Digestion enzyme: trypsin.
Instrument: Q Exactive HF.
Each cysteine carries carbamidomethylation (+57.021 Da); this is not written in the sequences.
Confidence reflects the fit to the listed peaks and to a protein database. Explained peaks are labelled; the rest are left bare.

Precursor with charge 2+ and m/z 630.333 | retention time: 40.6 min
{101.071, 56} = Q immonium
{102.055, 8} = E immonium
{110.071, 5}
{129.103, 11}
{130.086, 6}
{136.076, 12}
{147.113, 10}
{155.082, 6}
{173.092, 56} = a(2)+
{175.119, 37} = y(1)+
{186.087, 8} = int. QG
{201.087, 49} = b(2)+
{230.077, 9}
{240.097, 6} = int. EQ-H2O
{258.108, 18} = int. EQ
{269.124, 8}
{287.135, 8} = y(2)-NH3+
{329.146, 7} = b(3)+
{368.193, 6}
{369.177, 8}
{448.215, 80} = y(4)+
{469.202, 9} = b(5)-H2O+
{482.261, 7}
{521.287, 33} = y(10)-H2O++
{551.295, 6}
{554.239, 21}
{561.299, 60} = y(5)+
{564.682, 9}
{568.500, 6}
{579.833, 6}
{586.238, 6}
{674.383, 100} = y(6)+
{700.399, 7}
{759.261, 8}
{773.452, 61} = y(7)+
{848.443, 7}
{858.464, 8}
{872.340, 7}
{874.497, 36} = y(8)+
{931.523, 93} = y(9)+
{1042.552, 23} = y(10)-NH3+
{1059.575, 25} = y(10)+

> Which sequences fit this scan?
AEQGTVLIGSER
Match probability: 0.99

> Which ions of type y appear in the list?
y1, y4, y5, y6, y7, y8, y9 and y10.

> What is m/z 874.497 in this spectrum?
The peak at m/z 874.497 comes from y(8)+, that is, the last 8 residues (TVLIGSER), charge 1+.

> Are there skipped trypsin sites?
No site was missed.